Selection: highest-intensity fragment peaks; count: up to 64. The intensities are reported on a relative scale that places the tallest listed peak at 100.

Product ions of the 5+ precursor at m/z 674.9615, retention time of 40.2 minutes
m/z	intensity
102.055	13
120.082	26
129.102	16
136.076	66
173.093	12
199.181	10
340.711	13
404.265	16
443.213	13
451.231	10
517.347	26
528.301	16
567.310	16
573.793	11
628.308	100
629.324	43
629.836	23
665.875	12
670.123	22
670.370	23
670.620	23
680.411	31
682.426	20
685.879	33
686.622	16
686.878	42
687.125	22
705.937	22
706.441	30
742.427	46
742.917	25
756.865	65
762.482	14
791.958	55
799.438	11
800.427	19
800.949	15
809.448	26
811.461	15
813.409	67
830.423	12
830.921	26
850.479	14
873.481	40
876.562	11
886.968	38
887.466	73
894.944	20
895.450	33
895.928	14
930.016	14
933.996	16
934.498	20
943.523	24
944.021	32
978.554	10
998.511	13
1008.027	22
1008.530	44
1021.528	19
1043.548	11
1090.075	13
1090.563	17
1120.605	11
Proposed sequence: LRGEGDPGLHGGPPGDLYVILHVEVDKVFER, 90%
Modified residues: none; Molecular formula: C152H236N42O45; Monoisotopic mass: 3369.7470 Da; Matched intensity: 43%; Bond coverage: 12 of 30; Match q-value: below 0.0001; Precursor neutral mass: 3369.771 Da; Order taken from the database: L1-D6, P7-L9, H10-G12, P13-D16, E24-V28, F29-R31
Identified fragments: immonium E = 102.06, immonium F = 120.08, immonium Y = 136.08, internal VEVD = 443.21, y3 = 451.23, y13^3 = 528.30, b12^2 = 573.79, b6 = 628.31, y10^2 = 629.32, y11^2 = 685.88, y12^2 = 742.43, b16^2 = 756.87, y13^2 = 791.96, b17^2 = 813.41, y14^2 = 873.48, b18^2 = 894.94, b9 = 895.45, y15^2 = 930.02, y8 = 1021.53, y9 = 1120.61

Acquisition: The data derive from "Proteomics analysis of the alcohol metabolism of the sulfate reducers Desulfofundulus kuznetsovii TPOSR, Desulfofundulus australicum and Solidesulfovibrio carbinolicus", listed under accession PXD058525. Sample conditions: material: cells; genotype: wild type; treatment: electron donor: ethanol; dose: 20 mM; medium: sulfate basal medium with cobalt and vitamin B12; time: mid-exponential phase. Digest: trypsin. Peptides were fragmented with HCD and the spectra were recorded on Orbitrap Exploris 480.